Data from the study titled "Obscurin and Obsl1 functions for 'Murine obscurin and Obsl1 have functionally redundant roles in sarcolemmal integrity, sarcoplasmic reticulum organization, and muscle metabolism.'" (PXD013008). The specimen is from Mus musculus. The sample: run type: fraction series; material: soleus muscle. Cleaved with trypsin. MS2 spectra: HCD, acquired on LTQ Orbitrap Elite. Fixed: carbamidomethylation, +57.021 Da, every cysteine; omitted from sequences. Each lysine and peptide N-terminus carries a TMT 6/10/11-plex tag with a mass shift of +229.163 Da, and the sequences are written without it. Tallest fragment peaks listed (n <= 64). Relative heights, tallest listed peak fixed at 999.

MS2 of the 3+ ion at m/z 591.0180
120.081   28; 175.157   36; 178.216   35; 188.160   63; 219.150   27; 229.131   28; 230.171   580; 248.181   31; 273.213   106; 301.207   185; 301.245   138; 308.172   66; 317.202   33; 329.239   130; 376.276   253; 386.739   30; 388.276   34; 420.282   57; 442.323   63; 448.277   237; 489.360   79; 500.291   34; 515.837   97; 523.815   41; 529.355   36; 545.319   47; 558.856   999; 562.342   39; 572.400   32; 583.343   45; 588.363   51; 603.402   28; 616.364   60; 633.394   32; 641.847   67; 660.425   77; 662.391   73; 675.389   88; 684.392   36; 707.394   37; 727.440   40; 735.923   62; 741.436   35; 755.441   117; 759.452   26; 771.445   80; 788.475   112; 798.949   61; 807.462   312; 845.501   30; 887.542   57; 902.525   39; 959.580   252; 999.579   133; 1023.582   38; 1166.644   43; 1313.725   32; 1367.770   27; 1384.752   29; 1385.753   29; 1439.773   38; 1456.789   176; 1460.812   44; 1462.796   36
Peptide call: AFPARPGGQGNIK, 99%
Precursor error: +0.9 ppm
Protein: Heat shock protein beta-7 (Hspb7, P35385)
Protein positions: 63-75
Protein's organism: Mus musculus
Precursor neutral mass: 1770.032 Da
Stretches of unproven order: P3-A4, G8-Q9
Peak annotations:
120.081   28 immonium F; 175.157   36 ?; 178.216   35 ?; 188.160   63 ?; 219.150   27 ?; 229.131   28 ?; 230.171   580 whole tag; 248.181   31 ?; 273.213   106 a1; 301.207   185 b1; 301.245   138 ?; 308.172   66 ?; 317.202   33 ?; 329.239   130 ?; 376.276   253 y1; 386.739   30 b5^2+; 388.276   34 ?; 420.282   57 a2; 442.323   63 ?; 448.277   237 b2; 489.360   79 y2; 500.291   34 y8^2+; 515.837   97 ?; 523.815   41 ?; 529.355   36 ?; 545.319   47 ?; 558.856   999 ?; 562.342   39 ?; 572.400   32 ?; 583.343   45 ?; 588.363   51 ?; 603.402   28 y3; 616.364   60 b4; 633.394   32 ?; 641.847   67 b11^2+; 660.425   77 y4; 662.391   73 y11^2+; 675.389   88 ?; 684.392   36 ?; 707.394   37 ?; 727.440   40 ?; 735.923   62 y12^2+; 741.436   35 ?; 755.441   117 b5-NH3; 759.452   26 ?; 771.445   80 ?; 788.475   112 ?; 798.949   61 ?; 807.462   312 ?; 845.501   30 y6; 887.542   57 ?; 902.525   39 y7; 959.580   252 ?; 999.579   133 y8; 1023.582   38 ?; 1166.644   43 ?; 1313.725   32 ?; 1367.770   27 ?; 1384.752   29 ?; 1385.753   29 ?; 1439.773   38 ?; 1456.789   176 ?; 1460.812   44 ?; 1462.796   36 ?